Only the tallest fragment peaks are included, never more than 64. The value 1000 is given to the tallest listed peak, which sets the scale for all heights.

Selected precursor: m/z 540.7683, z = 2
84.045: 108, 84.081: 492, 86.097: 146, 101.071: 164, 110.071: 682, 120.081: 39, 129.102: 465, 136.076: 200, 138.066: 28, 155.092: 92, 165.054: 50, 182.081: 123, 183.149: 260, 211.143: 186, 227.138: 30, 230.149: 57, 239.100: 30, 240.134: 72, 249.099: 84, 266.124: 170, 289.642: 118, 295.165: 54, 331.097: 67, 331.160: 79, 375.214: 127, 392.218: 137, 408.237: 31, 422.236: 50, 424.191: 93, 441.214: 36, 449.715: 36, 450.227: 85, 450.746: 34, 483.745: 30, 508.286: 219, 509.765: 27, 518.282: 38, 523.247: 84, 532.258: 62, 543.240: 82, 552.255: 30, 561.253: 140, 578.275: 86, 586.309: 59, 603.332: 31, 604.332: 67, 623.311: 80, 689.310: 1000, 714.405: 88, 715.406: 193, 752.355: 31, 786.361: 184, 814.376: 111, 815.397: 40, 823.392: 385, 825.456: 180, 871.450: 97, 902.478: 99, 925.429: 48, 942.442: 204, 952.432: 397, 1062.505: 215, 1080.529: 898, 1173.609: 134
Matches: {"HQASHQPLY": 0.90}
Mods: none; Calculated mass: 1079.5148 Da; Error: +6.7 ppm; Share of listed intensity explained: 36%; Cleavages seen: 6 of 8; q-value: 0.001; Measured neutral mass: 1079.522 Da; Residues whose order the peaks leave open: H1-Q2, A3-S4
What each peak is: b6 at 689.310 | immonium H at 110.071 | immonium Y at 136.076 | b7 at 786.361 | b2 at 266.124 | immonium Q at 101.071 | immonium L/I at 86.097 | b5 at 561.253 | y3 at 392.218 | y1 at 182.081 | immonium Q-NH3 at 84.045 | b4 at 424.191 | b8^2+ at 450.227 | b2-NH3 at 249.099 | b5-H2O at 543.240 | y2 at 295.165 | y7 at 815.397

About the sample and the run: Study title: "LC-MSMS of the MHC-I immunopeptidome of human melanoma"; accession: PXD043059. Sample from Homo sapiens. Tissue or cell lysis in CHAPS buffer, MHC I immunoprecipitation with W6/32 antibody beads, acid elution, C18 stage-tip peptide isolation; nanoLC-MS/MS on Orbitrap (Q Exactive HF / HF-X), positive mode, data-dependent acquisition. The sample: extract: MHC class I immunoprecipitated peptides. No protease digestion was performed before the peptides were measured.